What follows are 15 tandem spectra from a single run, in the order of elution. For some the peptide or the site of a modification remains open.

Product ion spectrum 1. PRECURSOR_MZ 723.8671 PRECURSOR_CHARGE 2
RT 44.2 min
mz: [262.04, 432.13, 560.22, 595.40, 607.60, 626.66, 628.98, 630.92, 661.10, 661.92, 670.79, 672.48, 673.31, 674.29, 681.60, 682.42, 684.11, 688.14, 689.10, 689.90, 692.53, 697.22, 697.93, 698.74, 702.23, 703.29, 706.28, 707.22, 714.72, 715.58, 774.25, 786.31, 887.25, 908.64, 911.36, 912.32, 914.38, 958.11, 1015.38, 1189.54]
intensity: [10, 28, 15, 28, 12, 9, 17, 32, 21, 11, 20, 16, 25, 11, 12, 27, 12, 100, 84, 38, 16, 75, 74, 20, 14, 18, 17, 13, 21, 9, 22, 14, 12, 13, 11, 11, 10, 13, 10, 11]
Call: (+57.02)-AEM(+15.99)QQILQGLDK (uncertain) / AE(+57.02)M(+15.99)QQILQGLDK (outside chance)
Ions assigned (top candidate): y2 262.04; y4 432.13; y5 560.22; y10(2+) 595.40; b5 661.10; b5 13C 661.92; y6 673.31; y6 13C 674.29; precursor-18(2+) 714.72; b6 774.25; y7 786.31; b7 887.25; y8 914.38; b8 1015.38; y10 1189.54

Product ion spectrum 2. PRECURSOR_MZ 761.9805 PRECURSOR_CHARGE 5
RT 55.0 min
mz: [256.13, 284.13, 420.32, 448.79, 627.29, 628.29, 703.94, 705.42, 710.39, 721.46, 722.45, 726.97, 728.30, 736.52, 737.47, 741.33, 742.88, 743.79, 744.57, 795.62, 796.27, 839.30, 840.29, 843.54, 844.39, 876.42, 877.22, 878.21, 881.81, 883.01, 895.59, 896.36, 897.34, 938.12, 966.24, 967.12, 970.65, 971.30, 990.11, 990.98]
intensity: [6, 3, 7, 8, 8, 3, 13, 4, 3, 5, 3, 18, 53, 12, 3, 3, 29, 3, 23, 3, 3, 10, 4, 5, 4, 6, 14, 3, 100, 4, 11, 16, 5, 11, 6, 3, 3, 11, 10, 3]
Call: unassigned

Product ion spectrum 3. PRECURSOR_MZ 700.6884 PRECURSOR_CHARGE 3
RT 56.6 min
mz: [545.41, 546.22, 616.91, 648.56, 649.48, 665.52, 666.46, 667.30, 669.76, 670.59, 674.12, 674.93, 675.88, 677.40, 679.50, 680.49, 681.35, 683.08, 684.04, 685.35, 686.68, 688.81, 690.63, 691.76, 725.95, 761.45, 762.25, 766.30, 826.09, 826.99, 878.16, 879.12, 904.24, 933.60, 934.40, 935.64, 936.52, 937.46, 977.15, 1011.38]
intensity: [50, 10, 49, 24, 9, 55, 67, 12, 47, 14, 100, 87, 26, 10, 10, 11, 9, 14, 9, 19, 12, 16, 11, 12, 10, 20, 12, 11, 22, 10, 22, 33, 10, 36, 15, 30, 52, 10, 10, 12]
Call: TQ(+0.98)DPAKAPNSPDVLEIEFK (outside chance) / TQDPAKAPN(+0.98)SPDVLEIEFK (outside chance)
Ions assigned (top candidate): y9(2+) 545.41; y5 665.52; y6-17 761.45; y16(2+) 878.16; b17(2+) 904.24; y17(2+) 935.64; b10 1011.38

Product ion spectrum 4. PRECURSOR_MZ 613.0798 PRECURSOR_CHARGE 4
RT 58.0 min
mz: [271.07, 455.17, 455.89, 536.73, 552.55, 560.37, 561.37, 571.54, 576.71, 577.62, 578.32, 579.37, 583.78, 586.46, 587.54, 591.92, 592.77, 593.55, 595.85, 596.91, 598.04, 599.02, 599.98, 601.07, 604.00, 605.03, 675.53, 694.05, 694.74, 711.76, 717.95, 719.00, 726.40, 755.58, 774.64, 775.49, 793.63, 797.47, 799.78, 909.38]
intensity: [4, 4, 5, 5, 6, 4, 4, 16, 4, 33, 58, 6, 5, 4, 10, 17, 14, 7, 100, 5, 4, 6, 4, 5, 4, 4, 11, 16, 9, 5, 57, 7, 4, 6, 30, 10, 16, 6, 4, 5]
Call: AGGLATTGDKDILDIVPTEIH(+57.02)QK (outside chance) / AGGLATTGDKDILDIVPTE(+57.02)IHQK (outside chance)
Ions assigned (top candidate): y9(2+) 561.37; y11(2+) 675.53; y18(3+) 694.05; y19(3+) 717.95; b9-18 726.40; y21(3+) 774.64; y22(3+) 793.63; y7 909.38

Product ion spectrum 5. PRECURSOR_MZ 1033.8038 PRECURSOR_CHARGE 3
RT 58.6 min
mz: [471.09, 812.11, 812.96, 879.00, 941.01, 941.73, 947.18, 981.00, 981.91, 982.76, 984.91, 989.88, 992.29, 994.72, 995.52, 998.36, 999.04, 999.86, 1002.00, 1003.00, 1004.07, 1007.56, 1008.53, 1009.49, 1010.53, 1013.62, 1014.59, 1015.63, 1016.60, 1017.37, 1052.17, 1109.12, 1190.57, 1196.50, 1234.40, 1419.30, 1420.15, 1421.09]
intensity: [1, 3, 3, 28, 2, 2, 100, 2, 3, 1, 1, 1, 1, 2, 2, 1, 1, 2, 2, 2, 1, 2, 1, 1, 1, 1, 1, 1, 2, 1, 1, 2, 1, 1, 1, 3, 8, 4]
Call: FLPC(+57.02)NSYIDSYDPSTGEVYC(+57.02)KVPNSGK at M+2 (uncertain) / FLPC(+57.02)NSYIDSYDPSTGEVYC(+57.02)KVPN(+0.98)SGK at M+1 (outside chance)
Ions assigned (top candidate): y15(2+) 812.11; y25(2+) 1419.30

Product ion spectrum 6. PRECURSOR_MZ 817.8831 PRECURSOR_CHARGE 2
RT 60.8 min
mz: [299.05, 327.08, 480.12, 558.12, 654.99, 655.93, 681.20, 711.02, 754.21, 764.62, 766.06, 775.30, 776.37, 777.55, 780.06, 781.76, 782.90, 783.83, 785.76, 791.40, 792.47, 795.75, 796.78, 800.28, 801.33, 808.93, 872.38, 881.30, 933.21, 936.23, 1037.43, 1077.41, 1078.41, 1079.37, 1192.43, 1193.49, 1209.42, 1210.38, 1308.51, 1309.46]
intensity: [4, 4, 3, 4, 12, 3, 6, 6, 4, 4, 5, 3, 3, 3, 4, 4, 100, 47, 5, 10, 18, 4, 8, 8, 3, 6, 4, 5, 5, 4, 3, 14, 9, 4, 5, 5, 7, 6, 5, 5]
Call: YYVGDTEDVLFE(+57.02)K (outside chance) / YYVGDTED(+57.02)VLFEK (outside chance) / YYVGDTE(+57.02)DVLFEK (outside chance)
Ions assigned (top candidate): a2 299.05; b2 327.08; y3 480.12; y11(2+) 654.99; b6-18 681.20; a7 800.28; precursor-18(2+) 808.93; y7 936.23; y8 1037.43; y10-17 1192.43; y10-17 13C 1193.49; y10 1209.42; y10 13C 1210.38; y11 1308.51

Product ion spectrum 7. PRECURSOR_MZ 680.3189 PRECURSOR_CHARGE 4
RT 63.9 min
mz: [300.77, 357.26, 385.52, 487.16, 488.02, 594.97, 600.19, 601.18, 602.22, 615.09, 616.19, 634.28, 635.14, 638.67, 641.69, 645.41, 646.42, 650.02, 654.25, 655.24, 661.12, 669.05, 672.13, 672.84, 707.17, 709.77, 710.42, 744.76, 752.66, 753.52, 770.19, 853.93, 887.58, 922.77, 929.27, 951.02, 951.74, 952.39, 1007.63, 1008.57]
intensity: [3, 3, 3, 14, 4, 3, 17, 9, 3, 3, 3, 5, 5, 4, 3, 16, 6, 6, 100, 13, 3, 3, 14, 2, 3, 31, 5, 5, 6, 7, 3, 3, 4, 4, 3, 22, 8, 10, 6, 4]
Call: (+57.02)-SPWSMDENLMHISYEAGILENPK (outside chance)
Ions assigned: y5(2+) 300.77; y6(2+) 357.26; y4 487.16; y4 13C 488.02; y5 600.19; y5 13C 601.18; y9-18 952.39

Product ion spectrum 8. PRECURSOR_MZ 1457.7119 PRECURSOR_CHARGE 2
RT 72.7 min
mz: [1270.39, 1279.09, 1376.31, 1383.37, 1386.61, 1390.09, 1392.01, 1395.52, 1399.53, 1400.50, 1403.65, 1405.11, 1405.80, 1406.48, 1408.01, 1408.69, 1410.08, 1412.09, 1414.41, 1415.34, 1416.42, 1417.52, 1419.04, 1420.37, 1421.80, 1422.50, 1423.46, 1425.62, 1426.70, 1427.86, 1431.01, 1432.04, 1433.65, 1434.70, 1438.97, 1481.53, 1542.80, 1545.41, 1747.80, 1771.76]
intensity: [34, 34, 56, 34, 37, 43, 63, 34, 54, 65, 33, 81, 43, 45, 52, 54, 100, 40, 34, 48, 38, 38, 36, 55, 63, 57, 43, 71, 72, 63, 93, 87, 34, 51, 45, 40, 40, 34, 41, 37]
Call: DLEEETGLHTGWIQNGGLFIASNQQR at M+1 (uncertain)
Ions assigned: no ion series assigned

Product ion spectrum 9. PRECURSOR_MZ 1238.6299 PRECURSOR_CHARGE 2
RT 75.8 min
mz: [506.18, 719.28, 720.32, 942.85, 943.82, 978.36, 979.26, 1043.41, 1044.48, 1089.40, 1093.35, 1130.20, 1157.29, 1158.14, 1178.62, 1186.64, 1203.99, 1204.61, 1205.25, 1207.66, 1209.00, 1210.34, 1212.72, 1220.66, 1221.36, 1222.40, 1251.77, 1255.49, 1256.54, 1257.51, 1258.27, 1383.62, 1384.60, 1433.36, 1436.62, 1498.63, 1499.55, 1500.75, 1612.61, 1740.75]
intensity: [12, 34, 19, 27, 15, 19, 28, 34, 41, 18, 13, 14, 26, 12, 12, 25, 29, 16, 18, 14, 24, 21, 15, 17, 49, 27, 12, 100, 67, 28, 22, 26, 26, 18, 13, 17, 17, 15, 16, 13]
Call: (+57.02)-ASYISSAQLDQPDPGAVAAAAIFR (outside chance)
Ions assigned: y4 506.18; y7 719.28; y7 13C 720.32; b9 978.36; y11 1043.41; b10 1093.35; b11 1221.36; b11 13C 1222.40; y13 1255.49; y13 13C 1256.54; y14 1383.62; y14 13C 1384.60; b13 1433.36; y15 1498.63; y15 13C 1499.55

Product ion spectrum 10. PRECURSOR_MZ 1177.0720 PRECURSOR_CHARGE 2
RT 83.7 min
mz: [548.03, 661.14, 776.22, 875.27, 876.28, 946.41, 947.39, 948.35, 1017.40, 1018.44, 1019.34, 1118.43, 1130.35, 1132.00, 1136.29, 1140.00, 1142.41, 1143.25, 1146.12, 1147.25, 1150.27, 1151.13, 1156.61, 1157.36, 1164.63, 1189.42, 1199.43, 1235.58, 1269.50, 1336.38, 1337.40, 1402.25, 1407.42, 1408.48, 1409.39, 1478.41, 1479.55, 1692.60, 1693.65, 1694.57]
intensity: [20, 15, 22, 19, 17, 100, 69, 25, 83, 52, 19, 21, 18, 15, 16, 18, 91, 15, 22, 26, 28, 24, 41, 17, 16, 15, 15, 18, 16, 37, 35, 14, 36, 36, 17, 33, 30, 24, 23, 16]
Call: (+57.02)-DM(+15.99)DLIDVNEAFAPQFLSVQK (uncertain)
Ions assigned: b4 548.03; b5 661.14; b6 776.22; b7 875.27; y8 946.41; y8 13C 947.39; y9 1017.40; y9 13C 1018.44; b9 1118.43; y10 1164.63; b10 1189.42; y11 1235.58; b11 1336.38; b11 13C 1337.40; b12 1407.42; b12 13C 1408.48; y13 1478.41; y13 13C 1479.55; y15 1692.60; y15 13C 1693.65

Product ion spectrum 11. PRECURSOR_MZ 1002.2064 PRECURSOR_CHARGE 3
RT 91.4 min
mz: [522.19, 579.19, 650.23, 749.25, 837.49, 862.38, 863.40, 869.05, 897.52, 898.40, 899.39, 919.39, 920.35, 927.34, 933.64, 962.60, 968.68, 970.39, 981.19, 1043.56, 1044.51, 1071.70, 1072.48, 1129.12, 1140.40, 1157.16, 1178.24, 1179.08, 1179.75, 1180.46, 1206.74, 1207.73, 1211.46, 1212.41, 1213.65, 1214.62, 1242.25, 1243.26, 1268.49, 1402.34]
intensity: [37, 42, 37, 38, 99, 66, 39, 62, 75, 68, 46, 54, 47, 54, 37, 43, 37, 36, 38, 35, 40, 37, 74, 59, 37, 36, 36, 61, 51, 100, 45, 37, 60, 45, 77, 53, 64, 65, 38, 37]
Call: unassigned

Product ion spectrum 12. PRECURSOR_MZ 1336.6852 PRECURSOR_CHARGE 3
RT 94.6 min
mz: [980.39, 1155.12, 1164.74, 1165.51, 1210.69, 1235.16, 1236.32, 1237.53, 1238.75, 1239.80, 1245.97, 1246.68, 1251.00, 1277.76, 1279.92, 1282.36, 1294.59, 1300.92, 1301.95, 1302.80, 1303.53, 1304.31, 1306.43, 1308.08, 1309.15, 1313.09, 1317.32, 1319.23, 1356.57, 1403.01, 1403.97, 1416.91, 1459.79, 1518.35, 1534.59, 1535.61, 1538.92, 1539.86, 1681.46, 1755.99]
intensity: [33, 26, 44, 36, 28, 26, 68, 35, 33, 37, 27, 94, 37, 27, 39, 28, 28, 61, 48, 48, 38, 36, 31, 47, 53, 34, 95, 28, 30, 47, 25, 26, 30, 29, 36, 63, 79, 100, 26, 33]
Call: unassigned

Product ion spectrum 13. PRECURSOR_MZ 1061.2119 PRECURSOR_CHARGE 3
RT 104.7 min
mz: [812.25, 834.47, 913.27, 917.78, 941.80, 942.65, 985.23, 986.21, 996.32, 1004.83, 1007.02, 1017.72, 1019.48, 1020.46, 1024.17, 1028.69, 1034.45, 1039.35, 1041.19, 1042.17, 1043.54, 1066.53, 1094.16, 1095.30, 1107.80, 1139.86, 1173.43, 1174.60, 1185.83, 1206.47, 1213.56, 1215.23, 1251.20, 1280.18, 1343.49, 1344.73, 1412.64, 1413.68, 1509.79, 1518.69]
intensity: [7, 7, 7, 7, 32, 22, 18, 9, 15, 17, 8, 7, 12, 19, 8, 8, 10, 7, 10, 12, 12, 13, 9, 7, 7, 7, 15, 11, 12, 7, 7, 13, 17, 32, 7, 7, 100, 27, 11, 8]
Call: DGSVPLLAEIFAGGC(+57.02)AGGSQVIFTNPLEIVK and a sodium ion in place of a proton (+21.982 Da), position not fixed by the fragments (uncertain)
Ions assigned: y7 834.47; y19(2+) or b21-18(2+) 985.23; y20(2+) 1020.46; y21(2+) 1094.16; b12 1213.56; y23(2+) 1215.23; b26(2+) 1280.18; y27(2+) or b28(2+) 1412.64; y13 1509.79; b30(2+) 1518.69

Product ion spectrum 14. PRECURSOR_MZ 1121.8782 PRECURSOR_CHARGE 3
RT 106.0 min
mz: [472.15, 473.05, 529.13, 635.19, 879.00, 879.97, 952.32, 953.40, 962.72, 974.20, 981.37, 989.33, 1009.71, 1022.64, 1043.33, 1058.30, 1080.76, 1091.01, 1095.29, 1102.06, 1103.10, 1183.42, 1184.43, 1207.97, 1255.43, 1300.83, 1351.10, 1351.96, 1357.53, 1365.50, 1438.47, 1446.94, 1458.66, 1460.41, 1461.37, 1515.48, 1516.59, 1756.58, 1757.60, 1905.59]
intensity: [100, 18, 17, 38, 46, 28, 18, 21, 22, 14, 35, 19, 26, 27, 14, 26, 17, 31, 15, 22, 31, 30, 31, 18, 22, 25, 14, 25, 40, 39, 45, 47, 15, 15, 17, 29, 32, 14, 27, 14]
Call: unknown

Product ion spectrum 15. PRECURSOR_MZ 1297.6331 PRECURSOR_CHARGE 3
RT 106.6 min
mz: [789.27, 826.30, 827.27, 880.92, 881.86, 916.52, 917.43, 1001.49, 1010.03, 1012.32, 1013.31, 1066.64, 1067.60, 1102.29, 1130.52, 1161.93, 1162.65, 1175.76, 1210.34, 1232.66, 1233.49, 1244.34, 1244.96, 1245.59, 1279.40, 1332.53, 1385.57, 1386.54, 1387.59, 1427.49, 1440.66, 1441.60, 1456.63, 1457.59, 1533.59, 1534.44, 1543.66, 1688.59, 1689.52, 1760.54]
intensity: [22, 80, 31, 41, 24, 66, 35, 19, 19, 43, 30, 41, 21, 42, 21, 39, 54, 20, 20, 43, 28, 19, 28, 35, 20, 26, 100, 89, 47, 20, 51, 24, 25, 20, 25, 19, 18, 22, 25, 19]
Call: (+57.02)-ILEDLNAWSEAQNFANSVAC(+57.02)GSASPAELVQC(+57.02)LLQK (uncertain)
Ions assigned: y6 789.27; b7 826.30; b7 13C 827.27; y16(2+) 880.92; y17(2+) 916.52; y8 1001.49; b8 1012.32; b8 13C 1013.31; y20(2+) 1066.64; y21(2+) 1102.29; y9 1130.52; y22(2+) 1175.76; b10-18 1210.34; y23(2+) 1232.66; b23-18(2+) 1244.34; y25(2+) 1332.53; y12 1385.57; y12 13C 1386.54; b12 1427.49; y27(2+) 1440.66; y13 1456.63; y13 13C 1457.59; y28(2+) 1533.59; y14 1543.66; b14 1688.59; b14 13C 1689.52; y16 1760.54

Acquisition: Conditions of this sample: material: liver. Proteins were proteolysed with trypsin. Ions fragmented via CID. Fragment tolerance: 0.5 m/z.